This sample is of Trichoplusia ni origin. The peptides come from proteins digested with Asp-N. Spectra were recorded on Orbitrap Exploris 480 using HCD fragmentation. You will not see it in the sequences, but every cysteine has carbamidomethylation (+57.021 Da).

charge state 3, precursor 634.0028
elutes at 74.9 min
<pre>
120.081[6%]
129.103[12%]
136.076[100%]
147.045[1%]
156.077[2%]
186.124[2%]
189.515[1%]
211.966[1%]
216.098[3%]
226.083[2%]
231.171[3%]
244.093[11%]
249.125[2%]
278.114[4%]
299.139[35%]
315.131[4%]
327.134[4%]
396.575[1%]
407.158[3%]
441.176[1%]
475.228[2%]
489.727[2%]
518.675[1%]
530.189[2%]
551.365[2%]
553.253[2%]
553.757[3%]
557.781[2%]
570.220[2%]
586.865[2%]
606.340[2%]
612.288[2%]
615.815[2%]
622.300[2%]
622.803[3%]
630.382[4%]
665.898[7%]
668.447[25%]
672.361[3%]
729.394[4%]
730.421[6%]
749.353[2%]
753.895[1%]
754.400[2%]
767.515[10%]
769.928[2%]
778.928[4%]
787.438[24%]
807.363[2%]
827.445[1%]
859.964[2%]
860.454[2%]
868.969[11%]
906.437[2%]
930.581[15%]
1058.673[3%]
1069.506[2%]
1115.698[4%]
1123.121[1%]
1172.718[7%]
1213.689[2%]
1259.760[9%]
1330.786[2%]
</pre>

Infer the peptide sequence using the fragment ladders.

The precursor at m/z 634.0028, charge 3+, has a neutral mass of 1898.987 Da.

The y ions, taken from the C-terminus, build up from water plus a proton (19.018):
y2 231.171: +212.153 = a gap that fits L/I + V (order open)
y ion 668.447: +437.276 = a gap that this step does not resolve
y ion 767.515: +99.068 = V
y ion 930.581: +163.066 = Y
y ion 1058.673: +128.092 = K
y ion 1115.698: +57.025 = G
y ion 1172.718: +57.020 = G
y ion 1259.760: +87.042 = S
y ion 1330.786: +71.026 = A
The gap from the last y ion to the whole peptide (MH+) is 569.21, which corresponds to a gap that this step does not resolve

b ions: N-terminus first, starting mass one proton (1.007):
b2 327.134: +326.127 = maybe Y + Y
b3 441.176: +114.042 = N
b4 570.220: +129.044 = E

Partial sequence: [326.127]NEASGGKYV[437.276][212.153].

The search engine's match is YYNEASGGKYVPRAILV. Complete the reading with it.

- YY: calculated 326.127, observed 326.127
- PRAI: calculated 437.275, observed 437.276
- LV: calculated 212.152, observed 212.153
The whole peptide comes to 1898.989 Da, against 1898.987 measured.

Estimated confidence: 0.99
Matched peaks: 136.076 immonium Y | 186.124 internal GK | 216.098 internal ASG | 226.083 internal NE-H2O | 231.171 y2 | 244.093 internal NE | 278.114 internal YN | 299.139 a2 | 315.131 internal NEA | 327.134 b2 | 407.158 internal YNE | 441.176 b3 | 551.365 internal PRAIL | 570.220 b4 | 586.865 y11^2+ | 630.382 y12^2+ | 665.898 y13^2+ | 668.447 y6 | 730.421 y14^2+ | 767.515 y7 | 778.928 y15-NH3^2+ | 787.438 y15^2+ | 859.964 y16-H2O^2+ | 860.454 y16-NH3^2+ | 868.969 y16^2+ | 930.581 y8 | 1058.673 y9 | 1115.698 y10 | 1172.718 y11 | 1259.760 y12 | 1330.786 y13